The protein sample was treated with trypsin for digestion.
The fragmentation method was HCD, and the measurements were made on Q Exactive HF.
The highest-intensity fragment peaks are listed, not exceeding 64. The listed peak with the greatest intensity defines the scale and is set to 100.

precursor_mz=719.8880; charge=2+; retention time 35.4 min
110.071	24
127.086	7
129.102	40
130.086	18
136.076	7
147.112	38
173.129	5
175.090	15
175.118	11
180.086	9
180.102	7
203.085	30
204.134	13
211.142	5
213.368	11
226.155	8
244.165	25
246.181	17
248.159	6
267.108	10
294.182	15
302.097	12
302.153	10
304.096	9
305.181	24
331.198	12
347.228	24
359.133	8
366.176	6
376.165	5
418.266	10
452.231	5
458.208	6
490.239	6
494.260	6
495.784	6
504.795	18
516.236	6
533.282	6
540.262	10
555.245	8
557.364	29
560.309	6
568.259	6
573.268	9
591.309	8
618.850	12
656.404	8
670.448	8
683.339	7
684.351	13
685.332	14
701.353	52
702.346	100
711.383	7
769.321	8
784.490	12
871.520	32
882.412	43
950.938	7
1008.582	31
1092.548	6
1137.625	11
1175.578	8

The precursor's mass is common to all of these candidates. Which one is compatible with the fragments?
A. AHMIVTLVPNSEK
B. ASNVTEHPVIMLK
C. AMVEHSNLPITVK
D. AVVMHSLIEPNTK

AMVEHSNLPITVK, option C. The counts of b and y ions that match are 1 for A, 1 for B, 18 for C and 2 for D.

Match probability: 99%
Explained peaks:
110.071: imm H
129.102: y1-H2O
130.086: y1-NH3
147.112: y1
175.090: a2
203.085: b2
211.142: int. LP
246.181: y2
267.108: int. EH
302.153: b3
347.228: y3
366.176: int. VEH
376.165: b7-H2O(2+)
490.239: b9(2+)
495.784: y9-H2O(2+)
504.795: y9(2+)
540.262: a5
557.364: y5
560.309: y10-H2O(2+)
568.259: b5
618.850: y11(2+)
670.448: y6
769.321: b7
784.490: y7
871.520: y8
882.412: b8
1008.582: y9
1092.548: b10
1137.625: y10
1175.578: b11-H2O